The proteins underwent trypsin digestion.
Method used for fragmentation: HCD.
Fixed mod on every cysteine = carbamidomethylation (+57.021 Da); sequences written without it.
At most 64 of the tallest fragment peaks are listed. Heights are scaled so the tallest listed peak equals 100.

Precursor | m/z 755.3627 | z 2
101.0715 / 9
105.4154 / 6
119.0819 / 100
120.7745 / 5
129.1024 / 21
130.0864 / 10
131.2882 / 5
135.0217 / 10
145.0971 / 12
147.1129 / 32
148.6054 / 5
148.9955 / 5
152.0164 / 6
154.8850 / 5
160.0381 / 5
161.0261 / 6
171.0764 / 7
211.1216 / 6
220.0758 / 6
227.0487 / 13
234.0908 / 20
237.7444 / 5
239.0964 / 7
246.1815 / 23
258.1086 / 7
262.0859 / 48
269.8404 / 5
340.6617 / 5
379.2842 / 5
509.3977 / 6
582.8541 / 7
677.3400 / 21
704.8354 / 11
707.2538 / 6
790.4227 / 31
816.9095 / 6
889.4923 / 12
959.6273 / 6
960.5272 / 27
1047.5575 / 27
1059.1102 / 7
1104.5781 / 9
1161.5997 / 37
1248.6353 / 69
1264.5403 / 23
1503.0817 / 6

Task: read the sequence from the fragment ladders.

Precursor m/z 755.3627, charge 2+, neutral mass 1508.711 Da.

From the C-terminus, the y series, with water plus one proton (19.018) as its origin:
y1 147.1129: +128.0951 = K
y2 246.1815: +99.0686 = V
y? 677.3400: +431.1585 = a gap (residues unknown)
y? 790.4227: +113.0827 = L/I
y? 889.4923: +99.0696 = V
y? 960.5272: +71.0349 = A
y? 1047.5575: +87.0303 = S
y? 1104.5781: +57.0206 = G
y? 1161.5997: +57.0216 = G
y? 1248.6353: +87.0356 = S
Remaining mass between the last y ion and MH+: 261.08 = perhaps C(+57.02) + T, or M(+15.99) + N (order unknown)

b series | from N-terminus | start H+ (1.007):
b2 262.0859: +261.0786 = perhaps C(+57.02) + T, or M(+15.99) + N (order unknown)
b? 1264.5403: +1002.4544 = a gap (residues unknown)
What remains between the final b ion and the whole peptide (MH+, less water)? 227.17 = perhaps K + V (order unknown)

Putting the steps together: [261.0786 Da]SGGSAVL[431.1585 Da]VK. This is not a full sequence. Read L as L or I.

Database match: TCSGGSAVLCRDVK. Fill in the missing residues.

- TC(+57.02): calculated 261.078, observed 261.0786
- C(+57.02)RD: calculated 431.159, observed 431.1585
Peptide mass: 1508.708 Da (calculated).

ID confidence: 99%
Fragment ions: y1-H2O = 129.1024, y1-NH3 = 130.0864, y1 = 147.1129, a2 = 234.0908, y2 = 246.1815, b2 = 262.0859, y5 = 677.3400, y13++ = 704.8354, y6 = 790.4227, y7 = 889.4923, y8 = 960.5272, y9 = 1047.5575, y10 = 1104.5781, y11 = 1161.5997, y12 = 1248.6353, b12 = 1264.5403